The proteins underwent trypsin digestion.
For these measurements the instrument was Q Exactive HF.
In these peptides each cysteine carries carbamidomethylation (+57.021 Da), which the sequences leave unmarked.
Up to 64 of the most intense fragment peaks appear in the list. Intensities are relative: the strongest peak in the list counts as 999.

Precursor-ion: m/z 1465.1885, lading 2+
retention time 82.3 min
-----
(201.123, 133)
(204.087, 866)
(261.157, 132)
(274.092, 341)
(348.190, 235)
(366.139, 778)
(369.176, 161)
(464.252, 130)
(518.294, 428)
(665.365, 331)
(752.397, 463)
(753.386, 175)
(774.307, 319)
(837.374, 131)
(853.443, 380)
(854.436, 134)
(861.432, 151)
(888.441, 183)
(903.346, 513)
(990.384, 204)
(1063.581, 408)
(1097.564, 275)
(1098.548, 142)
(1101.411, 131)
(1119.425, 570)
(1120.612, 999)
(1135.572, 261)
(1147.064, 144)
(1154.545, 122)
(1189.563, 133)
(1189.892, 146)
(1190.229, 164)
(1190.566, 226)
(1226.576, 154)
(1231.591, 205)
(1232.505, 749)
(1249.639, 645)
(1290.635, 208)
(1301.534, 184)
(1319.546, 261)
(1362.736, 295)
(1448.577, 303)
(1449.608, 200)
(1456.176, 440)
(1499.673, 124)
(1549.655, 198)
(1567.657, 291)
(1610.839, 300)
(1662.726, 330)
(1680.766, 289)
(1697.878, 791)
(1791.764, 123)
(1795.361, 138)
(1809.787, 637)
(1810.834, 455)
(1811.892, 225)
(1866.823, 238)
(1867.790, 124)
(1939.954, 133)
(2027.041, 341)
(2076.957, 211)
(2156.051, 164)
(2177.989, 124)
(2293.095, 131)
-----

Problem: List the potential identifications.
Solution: FSDEGTHESQ[Deamidated]ISFTIEGPLTSFGLSNK
Assignment confidence: near certain, 99%

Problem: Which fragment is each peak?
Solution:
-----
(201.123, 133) internal IS
(204.087, 866) none
(261.157, 132) y2
(274.092, 341) none
(348.190, 235) y3
(366.139, 778) none
(369.176, 161) none
(464.252, 130) none
(518.294, 428) y5
(665.365, 331) y6
(752.397, 463) y7
(753.386, 175) none
(774.307, 319) b7
(837.374, 131) none
(853.443, 380) y8
(854.436, 134) none
(861.432, 151) none
(888.441, 183) none
(903.346, 513) b8
(990.384, 204) b9
(1063.581, 408) y10
(1097.564, 275) none
(1098.548, 142) none
(1101.411, 131) b10-H2O
(1119.425, 570) b10
(1120.612, 999) y11
(1135.572, 261) none
(1147.064, 144) y21^2+
(1154.545, 122) none
(1189.563, 133) none
(1189.892, 146) none
(1190.229, 164) none
(1190.566, 226) none
(1226.576, 154) none
(1231.591, 205) none
(1232.505, 749) b11
(1249.639, 645) y12
(1290.635, 208) y24^2+
(1301.534, 184) b12-H2O
(1319.546, 261) b12
(1362.736, 295) y13
(1448.577, 303) b13-H2O
(1449.608, 200) b13-NH3
(1456.176, 440) prec-H2O^2+
(1499.673, 124) none
(1549.655, 198) b14-H2O
(1567.657, 291) b14
(1610.839, 300) y15
(1662.726, 330) b15-H2O
(1680.766, 289) b15
(1697.878, 791) y16
(1791.764, 123) b16-H2O
(1795.361, 138) none
(1809.787, 637) b16
(1810.834, 455) none
(1811.892, 225) none
(1866.823, 238) b17
(1867.790, 124) none
(1939.954, 133) none
(2027.041, 341) y19
(2076.957, 211) b19
(2156.051, 164) y20
(2177.989, 124) b20
(2293.095, 131) y21
-----

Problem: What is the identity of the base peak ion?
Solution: m/z 1120.612 is due to y11, that is, the last 11 residues (GPLTSFGLSNK), charge 1+.

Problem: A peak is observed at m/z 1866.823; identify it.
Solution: Identity of m/z 1866.823: b17 - the first 17 residues (FSDEGTHESQISFTIEG), charge 1+.

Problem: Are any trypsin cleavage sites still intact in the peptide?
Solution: There are none.